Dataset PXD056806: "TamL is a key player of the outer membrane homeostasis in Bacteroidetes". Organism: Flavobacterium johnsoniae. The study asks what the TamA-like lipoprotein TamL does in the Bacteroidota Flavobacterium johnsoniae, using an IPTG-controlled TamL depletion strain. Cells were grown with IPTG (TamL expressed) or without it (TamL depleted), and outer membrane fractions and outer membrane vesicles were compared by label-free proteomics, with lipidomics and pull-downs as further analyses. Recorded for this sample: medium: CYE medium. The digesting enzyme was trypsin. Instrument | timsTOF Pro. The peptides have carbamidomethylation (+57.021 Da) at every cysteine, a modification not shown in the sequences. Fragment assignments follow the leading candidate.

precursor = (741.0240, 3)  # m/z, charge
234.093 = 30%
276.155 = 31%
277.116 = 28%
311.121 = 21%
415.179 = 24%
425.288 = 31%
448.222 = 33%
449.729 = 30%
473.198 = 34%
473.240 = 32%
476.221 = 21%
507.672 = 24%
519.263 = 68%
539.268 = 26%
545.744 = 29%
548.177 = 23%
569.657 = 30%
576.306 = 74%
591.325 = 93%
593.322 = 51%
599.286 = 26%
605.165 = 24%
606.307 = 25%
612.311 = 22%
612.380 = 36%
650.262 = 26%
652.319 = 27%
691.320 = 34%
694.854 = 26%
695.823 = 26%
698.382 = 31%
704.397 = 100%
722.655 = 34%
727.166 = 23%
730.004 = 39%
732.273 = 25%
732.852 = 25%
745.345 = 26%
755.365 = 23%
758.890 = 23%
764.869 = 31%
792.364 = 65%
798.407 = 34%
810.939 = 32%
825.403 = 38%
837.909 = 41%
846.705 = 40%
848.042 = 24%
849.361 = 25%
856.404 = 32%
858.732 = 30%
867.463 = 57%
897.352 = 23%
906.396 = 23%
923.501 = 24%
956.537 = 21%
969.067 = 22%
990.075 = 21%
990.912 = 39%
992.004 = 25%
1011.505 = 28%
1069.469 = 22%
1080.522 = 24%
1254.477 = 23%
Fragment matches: 704.397 y6 | 591.325 y5 | 519.263 b9++ | 867.463 y7 | 276.155 y2
Proposed peptides: {"SKLFEETTTDSDYLMAIEK": "90%"}
Elemental formula: C97H153N21O36S
From protein: MscS Mechanosensitive ion channel (Fjoh_2049, A5FI89)
Organism: Flavobacterium johnsoniae
Observed mass: 2220.050 Da